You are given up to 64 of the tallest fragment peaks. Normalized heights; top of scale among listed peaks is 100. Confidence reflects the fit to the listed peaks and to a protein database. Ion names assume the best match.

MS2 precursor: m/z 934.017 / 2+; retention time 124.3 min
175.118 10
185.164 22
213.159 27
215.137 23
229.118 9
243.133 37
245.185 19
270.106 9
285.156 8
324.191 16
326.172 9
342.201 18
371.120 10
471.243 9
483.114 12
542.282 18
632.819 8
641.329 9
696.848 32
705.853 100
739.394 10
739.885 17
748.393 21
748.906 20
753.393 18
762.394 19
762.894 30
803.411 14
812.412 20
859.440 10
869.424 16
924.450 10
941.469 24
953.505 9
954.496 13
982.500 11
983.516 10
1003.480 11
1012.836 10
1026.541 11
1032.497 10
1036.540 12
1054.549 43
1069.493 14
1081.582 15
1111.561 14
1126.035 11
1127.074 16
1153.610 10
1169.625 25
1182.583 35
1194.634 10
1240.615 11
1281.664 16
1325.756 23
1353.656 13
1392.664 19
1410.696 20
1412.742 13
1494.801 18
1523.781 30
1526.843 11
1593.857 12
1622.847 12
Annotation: 245.185 -> y2 | 1325.756 -> y14 | 243.133 -> b2 | 342.201 -> b3 | 471.243 -> b4 | 542.282 -> b5 | 941.469 -> b9 | 1054.549 -> b10 | 1111.561 -> b11 | 1410.696 -> b15 | 705.853 -> b15++ | 1523.781 -> b16 | 762.394 -> b16++ | 1622.847 -> b17 | 324.191 -> b3-H2O | 924.450 -> b9-NH3 | 1036.540 -> b10-H2O | 696.848 -> b15-H2O++ | 753.393 -> b16-H2O++ | 803.411 -> b17-NH3++ | 215.137 -> a2 | 185.164 -> LV-CO internal | 213.159 -> LV internal | 229.118 -> VE internal | 285.156 -> NGI internal | 762.894 -> b16++ isotope
Candidates: {"ELVEAGADRIGAGNGIVLL": "99%"}
Modifications: none
Formula: C81H139N23O27
Calculated mass: 1866.0211 Da
Explained intensity: 54%
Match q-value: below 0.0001
Neutral mass: 1866.019 Da
Residues whose order the peaks leave open: E1-L2, G6-R9, A12-G15

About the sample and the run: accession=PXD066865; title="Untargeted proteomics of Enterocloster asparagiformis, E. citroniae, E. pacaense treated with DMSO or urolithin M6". Study of urolithin metabolism by gut Enterocloster species. Cultures of E. asparagiformis, E. citroniae and E. pacaense were treated with urolithin M6 or DMSO vehicle, and untargeted proteomics was used to find proteins induced by the urolithin, leading to a 10-hydroxy urolithin dehydroxylase operon (uxd). The sample was digested using trypsin. For these measurements the instrument was Orbitrap Fusion.